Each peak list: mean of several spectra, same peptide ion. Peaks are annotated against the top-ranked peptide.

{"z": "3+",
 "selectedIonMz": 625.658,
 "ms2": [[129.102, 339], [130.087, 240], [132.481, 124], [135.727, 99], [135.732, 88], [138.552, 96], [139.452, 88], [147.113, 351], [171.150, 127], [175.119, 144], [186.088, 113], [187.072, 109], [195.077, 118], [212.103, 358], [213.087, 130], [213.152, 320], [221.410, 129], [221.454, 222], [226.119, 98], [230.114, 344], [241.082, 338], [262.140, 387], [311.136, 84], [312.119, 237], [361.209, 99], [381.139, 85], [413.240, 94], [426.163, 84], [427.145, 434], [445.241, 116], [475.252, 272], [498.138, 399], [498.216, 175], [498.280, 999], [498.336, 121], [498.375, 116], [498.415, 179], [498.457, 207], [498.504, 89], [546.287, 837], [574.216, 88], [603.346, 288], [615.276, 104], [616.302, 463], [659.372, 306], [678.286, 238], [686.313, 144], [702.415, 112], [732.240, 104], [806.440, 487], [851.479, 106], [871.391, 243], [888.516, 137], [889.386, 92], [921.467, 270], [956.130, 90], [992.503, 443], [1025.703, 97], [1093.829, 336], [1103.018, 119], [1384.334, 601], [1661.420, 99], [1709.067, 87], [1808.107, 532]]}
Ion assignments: 147.113 (y1 +K), 262.140 (y2 +D), 361.209 (y3 +V), 475.252 (y4 +N), 546.287 (y5 +A), 659.372 (y6 +L), 806.440 (y7 +F), 921.467 (y8 +D), 992.503 (y9 +A), 129.102 (y1-H2O), 130.087 (y1-NH3), 616.302 (y11-H2O++)
Sequences that fit:
  IREAGVQEADFLANVDK (confidence 99%)
Formula: C81H131N23O28; Cleavages seen: 9 of 16; Protein: Bifunctional aldehyde-alcohol dehydrogenase AdhE (adhE, P0A9Q7); Organism: Escherichia coli; Residues the ladder does not order: I1-E8

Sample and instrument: Sampled organism(s): Escherichia coli. Which fragmentation method? HCD.